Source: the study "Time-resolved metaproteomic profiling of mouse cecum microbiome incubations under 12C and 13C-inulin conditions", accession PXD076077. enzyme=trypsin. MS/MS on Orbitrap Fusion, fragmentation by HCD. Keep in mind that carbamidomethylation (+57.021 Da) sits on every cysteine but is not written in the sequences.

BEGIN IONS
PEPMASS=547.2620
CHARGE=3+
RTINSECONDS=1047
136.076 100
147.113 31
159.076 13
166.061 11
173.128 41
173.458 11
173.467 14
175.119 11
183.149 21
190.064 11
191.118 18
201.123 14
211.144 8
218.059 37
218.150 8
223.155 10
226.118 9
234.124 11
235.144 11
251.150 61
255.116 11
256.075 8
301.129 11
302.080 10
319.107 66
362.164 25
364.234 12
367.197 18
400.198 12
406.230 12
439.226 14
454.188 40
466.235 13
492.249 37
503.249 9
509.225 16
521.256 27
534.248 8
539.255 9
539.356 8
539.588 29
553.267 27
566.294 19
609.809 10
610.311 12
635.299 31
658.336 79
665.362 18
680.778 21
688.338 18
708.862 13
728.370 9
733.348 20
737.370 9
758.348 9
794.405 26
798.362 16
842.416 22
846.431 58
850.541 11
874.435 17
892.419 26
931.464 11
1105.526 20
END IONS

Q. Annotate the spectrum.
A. 136.076 -> imm. Y, 635.299 -> y6, 147.113 -> y1, 521.256 -> y5, 842.416 -> b8, 798.362 -> y7, 201.123 -> y2-NH3, 406.230 -> y4, 400.198 -> b3, 235.144 -> a2, 728.370 -> b7, 218.150 -> y2

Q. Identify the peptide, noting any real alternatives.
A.
  YVHLGTGNYNDSTAK, 0.99